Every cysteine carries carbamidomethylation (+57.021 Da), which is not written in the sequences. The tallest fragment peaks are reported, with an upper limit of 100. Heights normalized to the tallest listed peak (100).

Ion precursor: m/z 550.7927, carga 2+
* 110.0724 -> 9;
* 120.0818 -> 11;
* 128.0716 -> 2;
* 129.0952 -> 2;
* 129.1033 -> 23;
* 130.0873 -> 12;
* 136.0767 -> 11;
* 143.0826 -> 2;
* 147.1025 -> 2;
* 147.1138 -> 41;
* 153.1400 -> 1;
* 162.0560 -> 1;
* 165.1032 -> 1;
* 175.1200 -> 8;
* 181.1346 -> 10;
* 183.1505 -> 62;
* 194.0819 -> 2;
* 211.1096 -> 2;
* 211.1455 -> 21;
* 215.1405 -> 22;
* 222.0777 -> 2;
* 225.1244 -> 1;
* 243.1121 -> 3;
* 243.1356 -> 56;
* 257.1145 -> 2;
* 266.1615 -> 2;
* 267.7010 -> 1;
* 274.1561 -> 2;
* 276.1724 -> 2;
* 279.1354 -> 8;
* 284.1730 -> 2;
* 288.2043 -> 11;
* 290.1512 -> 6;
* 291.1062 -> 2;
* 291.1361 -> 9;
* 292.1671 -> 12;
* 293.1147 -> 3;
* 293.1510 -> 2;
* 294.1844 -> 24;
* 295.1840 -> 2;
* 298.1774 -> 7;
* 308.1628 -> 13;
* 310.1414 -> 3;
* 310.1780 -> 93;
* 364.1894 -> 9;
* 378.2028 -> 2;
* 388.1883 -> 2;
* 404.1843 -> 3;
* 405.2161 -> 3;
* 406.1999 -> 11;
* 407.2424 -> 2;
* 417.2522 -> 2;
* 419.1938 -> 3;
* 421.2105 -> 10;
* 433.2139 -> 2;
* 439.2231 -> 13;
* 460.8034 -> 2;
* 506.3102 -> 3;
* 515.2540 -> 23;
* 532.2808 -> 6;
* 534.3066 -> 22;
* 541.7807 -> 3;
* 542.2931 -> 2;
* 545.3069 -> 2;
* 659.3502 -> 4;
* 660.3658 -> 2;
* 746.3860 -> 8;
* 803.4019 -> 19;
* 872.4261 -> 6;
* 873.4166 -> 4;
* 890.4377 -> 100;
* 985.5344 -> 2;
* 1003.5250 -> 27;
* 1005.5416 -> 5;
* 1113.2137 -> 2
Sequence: PLSGSNQEIR (high)
Modifications: none
Chemical formula: C45H77N15O17
Precursor error: +7.9 ppm
Intensity explained: 35%
Protein match: Ermin (ERMN, Q8TAM6)
Position in protein: 119-128
Residues whose order the peaks leave open: none
Ion assignments: 175.1200 y1+; 183.1505 a2+; 211.1455 b2+; 288.2043 y2+; 298.1774 b3+; 417.2522 y3+; 541.7807 parent-H2O++; 545.3069 y4+; 659.3502 y5+; 746.3860 y6+; 803.4019 y7+; 872.4261 y8-H2O+; 873.4166 y8-NH3+; 890.4377 y8+; 1003.5250 y9+

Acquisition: Organism of origin: Homo sapiens. Ions fragmented via HCD.